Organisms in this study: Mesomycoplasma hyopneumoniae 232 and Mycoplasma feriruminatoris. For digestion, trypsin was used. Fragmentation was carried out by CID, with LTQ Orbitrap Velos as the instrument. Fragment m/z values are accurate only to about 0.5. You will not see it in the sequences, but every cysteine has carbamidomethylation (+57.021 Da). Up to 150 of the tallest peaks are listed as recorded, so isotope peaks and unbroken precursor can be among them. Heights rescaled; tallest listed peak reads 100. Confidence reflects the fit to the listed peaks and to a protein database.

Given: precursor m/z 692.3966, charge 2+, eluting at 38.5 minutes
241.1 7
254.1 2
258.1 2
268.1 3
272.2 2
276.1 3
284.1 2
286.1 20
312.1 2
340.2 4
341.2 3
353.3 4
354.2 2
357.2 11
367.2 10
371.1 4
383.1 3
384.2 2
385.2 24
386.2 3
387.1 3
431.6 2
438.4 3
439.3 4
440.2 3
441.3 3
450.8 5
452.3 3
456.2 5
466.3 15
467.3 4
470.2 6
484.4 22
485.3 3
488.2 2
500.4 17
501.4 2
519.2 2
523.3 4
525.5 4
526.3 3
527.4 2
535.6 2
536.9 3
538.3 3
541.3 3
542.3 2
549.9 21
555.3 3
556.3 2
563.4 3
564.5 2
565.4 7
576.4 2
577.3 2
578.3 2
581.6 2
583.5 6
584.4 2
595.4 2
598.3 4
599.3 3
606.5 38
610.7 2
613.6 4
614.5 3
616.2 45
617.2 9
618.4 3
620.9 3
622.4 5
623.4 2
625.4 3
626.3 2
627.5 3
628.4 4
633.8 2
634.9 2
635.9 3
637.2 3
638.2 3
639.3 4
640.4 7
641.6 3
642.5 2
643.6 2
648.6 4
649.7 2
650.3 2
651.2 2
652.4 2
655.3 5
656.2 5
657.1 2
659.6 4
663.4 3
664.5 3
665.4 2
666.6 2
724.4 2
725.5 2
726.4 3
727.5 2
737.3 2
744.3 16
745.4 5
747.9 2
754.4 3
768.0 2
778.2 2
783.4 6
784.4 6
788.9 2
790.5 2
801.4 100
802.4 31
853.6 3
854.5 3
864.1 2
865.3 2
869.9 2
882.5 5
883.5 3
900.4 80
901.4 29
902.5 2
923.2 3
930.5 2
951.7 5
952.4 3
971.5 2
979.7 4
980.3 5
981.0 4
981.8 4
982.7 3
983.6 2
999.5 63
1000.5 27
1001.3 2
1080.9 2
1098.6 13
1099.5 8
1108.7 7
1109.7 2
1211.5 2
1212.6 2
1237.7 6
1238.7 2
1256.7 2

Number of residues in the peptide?
13 amino acid residues.

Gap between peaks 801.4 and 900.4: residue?
A difference of 99.0 is observed; it matches valine (V), residue mass 99.1.

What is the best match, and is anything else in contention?
1. TALVVVGKPNEEK	almost certain

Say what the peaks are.
276.1 -> y2, 616.2 -> y5, 744.3 -> y6, 801.4 -> y7, 900.4 -> y8, 999.5 -> y9, 500.4 -> y9^2, 1098.6 -> y10, 549.9 -> y10^2, 606.5 -> y11^2, 286.1 -> b3, 385.2 -> b4, 484.4 -> b5, 640.4 -> b7, 1108.7 -> b11, 1237.7 -> b12, 268.1 -> b3-H2O, 367.2 -> b4-H2O, 466.3 -> b5-H2O, 565.4 -> b6-H2O, 622.4 -> b7-H2O, 357.2 -> a4, 456.2 -> a5, 386.2 -> b4 13C, 467.3 -> b5-H2O 13C, 485.3 -> b5 13C, 617.2 -> y5 13C, 623.4 -> b7-H2O 13C, 745.4 -> y6 13C, 802.4 -> y7 13C, 901.4 -> y8 13C, 1000.5 -> y9 13C, 1099.5 -> y10 13C, 1109.7 -> b11 13C, 1238.7 -> b12 13C